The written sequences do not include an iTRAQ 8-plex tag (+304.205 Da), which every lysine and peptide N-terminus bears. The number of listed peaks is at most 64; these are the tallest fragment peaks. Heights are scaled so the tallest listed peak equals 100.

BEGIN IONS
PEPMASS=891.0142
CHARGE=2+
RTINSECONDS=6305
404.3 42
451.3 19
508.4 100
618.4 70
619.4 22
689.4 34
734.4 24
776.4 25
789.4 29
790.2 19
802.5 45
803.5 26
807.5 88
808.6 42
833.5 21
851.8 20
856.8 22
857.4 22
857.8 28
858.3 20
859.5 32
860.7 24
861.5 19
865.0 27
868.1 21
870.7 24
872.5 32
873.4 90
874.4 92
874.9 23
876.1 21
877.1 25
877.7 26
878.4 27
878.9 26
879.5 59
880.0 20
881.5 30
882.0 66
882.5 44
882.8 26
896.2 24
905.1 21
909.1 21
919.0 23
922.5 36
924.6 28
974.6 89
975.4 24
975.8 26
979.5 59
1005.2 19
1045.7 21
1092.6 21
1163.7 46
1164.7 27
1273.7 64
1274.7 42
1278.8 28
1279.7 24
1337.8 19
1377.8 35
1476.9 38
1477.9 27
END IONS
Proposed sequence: VVDALGN[Deamidated]AIDGK
Estimated confidence: 0.99
Modified residues: deamidation on N7 | Formula: C64[13C]14H133N19[15N]2O25 | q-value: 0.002 | From protein: ATP synthase F(1) complex subunit alpha, mitochondrial (Atp5f1a, Q03265) | Position in protein: 150-161 | Organism: Mus musculus | Neutral mass: 1780.014 Da
Ions assigned: y2 508.4 | b7 974.6 | y5 807.5 | b3 618.4 | precursor-H2O++ 882.0 | b10 1273.7 | y7 979.5 | y9 1163.7 | b5 802.5 | b10 iso1 1274.7 | b1 404.3 | y5 iso1 808.6 | y6 922.5 | y11 1377.8 | b4 689.4 | b6 859.5 | y10 1278.8 | y9 iso1 1164.7 | b5 iso1 803.5 | y10 iso1 1279.7 | b7 iso1 975.4 | b3 iso1 619.4 | b8 1045.7 | y8 1092.6 | y1 451.3

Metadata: Biological source: Mus musculus. Proteins were digested with trypsin. Acquisition: CID on Orbitrap Fusion. MS2 resolution: low (0.5 m/z tolerance).